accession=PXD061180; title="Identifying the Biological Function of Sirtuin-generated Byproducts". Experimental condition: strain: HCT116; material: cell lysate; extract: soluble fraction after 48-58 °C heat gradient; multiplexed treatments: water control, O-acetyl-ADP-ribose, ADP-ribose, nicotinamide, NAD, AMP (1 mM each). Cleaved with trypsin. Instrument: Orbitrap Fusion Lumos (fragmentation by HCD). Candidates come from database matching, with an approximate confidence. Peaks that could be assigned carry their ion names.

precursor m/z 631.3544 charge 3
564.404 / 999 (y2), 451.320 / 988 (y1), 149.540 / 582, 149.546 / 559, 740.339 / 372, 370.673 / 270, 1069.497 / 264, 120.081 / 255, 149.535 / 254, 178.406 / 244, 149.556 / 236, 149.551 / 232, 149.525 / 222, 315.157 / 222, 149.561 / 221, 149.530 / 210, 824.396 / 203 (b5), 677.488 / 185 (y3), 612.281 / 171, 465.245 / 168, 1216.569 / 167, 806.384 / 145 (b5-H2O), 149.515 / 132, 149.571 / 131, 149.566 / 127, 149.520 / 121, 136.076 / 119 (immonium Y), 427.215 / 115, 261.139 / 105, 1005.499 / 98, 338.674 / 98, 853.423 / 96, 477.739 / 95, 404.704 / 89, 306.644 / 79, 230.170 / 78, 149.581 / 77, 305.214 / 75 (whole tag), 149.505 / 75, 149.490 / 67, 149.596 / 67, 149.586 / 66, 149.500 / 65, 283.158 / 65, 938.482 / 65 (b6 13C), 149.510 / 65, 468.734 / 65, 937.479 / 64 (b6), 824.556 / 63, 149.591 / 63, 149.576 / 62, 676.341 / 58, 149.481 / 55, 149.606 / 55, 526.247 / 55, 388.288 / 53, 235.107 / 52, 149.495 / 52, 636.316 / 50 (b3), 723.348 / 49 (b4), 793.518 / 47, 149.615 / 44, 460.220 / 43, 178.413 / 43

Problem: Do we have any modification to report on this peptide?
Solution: Yes, as follows: a TMTpro tag on the N-terminus and a TMTpro tag on K11.

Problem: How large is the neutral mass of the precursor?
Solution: Take the m/z, subtract 1.00728, multiply what remains by 3, and you get 1891.041 Da.

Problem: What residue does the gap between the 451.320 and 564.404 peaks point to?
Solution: A gap of 113.084 fits leucine or isoleucine (L/I), residue mass 113.084.

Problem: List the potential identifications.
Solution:
1. [TMTpro]-SEDSTIYDLLK[TMTpro], high, 99%